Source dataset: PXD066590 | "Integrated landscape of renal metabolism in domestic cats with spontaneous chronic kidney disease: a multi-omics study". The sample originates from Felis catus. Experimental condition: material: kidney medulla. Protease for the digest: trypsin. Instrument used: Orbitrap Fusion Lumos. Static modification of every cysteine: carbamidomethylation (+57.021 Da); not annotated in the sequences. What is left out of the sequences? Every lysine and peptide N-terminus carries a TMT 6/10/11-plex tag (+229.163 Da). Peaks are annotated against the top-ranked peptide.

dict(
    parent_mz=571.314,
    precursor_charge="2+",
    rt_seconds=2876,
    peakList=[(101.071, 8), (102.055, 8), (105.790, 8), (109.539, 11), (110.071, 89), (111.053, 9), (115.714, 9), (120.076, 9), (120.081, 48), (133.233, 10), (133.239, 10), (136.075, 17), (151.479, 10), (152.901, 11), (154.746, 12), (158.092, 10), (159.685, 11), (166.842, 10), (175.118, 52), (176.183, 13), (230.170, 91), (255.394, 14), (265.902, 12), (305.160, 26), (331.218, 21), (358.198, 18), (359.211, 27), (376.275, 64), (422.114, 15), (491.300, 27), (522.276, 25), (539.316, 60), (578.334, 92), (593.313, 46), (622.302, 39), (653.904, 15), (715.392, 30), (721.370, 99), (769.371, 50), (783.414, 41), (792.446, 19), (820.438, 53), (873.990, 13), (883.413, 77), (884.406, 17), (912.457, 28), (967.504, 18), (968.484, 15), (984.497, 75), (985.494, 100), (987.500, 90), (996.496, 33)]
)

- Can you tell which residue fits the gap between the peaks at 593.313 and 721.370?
  The gap equals 128.057 and corresponds to glutamine (Q), which has a residue mass of 128.059.

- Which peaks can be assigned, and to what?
  y1	175.118
y6	783.414
b1	359.211
b2	522.276
b3	593.313
b4	721.370
b5	820.438
b6	967.504
y1-17	158.092
y2-17	305.160
a1	331.218
a5	792.446
immonium Q	101.071
immonium E	102.055
immonium F	120.081
immonium Y	136.075
tag ion	230.170

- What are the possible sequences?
  EYAQVFR (0.99)

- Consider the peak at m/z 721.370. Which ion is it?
  That's b4 at m/z 721.370, in other words the first 4 residues (EYAQ), charge 1+.

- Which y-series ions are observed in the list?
  y1 and y6.